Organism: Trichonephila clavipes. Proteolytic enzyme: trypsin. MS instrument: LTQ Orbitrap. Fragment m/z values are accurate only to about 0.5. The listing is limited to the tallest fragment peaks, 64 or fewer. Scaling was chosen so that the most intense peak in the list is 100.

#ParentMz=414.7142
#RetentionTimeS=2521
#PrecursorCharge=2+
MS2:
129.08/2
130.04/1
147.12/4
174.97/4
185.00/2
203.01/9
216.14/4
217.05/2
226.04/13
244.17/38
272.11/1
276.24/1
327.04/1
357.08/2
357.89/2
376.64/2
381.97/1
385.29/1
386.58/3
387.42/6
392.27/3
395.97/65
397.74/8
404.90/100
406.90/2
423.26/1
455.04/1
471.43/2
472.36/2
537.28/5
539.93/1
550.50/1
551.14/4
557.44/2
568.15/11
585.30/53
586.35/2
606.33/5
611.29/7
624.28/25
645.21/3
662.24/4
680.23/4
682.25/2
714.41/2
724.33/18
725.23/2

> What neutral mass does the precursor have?
From (m/z − 1.00728) × 2 we get 827.414 Da.

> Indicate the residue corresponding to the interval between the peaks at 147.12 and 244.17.
The separation is 97.05, consistent with proline (P) at residue mass 97.05.

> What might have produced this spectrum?
NENNIPK [99%]

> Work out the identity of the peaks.
147.12 y1 | 216.14 a2 | 226.04 b2-H2O | 244.17 y2 | 585.30 y5 or b5

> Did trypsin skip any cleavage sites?
No missed sites.

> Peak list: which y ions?
y1 and y2.

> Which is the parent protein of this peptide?
Uncharacterized protein (TNCV_844411, A0A8X7BLG6), residues 618 to 624.